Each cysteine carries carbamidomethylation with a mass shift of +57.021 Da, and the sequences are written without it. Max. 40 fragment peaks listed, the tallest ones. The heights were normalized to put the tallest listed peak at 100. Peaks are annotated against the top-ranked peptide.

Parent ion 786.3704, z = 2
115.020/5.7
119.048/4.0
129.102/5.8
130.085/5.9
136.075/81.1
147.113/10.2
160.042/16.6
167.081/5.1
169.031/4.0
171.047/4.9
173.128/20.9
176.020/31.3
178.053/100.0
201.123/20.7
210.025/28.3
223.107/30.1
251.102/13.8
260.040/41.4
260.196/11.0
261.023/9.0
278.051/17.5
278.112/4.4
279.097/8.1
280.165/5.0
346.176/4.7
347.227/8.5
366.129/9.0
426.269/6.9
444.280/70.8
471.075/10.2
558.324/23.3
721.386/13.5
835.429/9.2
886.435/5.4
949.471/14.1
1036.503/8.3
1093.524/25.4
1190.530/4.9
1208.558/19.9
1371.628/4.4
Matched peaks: 147.113 -> y1 +K, 260.196 -> y2 +L, 347.227 -> y3 +S, 444.280 -> y4 +P, 558.324 -> y5 +N, 721.386 -> y6 +Y, 835.429 -> y7 +N, 949.471 -> y8 +N, 1036.503 -> y9 +S, 1093.524 -> y10 +G, 1208.558 -> y11 +D, 201.123 -> b2 +IS, 129.102 -> y1-H2O, 130.085 -> y1-NH3, 426.269 -> y4-H2O, 1190.530 -> y11-H2O, 346.176 -> b3-H2O, 173.128 -> a2, 223.107 -> SY-CO internal, 251.102 -> SY internal, 278.112 -> NY internal, 279.097 -> YD internal, 366.129 -> SYD internal, 136.075 -> Imm-Y
Match: ISYDGSNNYNPSLK [99%]
Modifications: none
Molecular formula: C68H102N18O25
Calculated monoisotopic mass: 1570.7264 Da
Error: -0.1 ppm
Matched intensity: 59%
Cleavages seen: 12 of 13
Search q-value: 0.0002
Measured neutral mass: 1570.726 Da
Termini: one end was not made by the enzyme
Order not shown by the fragments: I1-S2

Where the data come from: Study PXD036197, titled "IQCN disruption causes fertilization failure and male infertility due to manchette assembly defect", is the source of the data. Sampled organism(s): Mus musculus. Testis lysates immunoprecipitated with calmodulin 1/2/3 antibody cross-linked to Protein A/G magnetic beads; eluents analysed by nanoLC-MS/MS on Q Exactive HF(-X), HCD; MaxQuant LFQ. The sample: strain: C57BL/6J; material: testis; time: 8 weeks of age; extract: calmodulin immunoprecipitation eluate. Peptides were generated by digestion with trypsin. The peptides were measured on Q Exactive HF. Charge deconvolution was applied to those fragments whose charge was readable.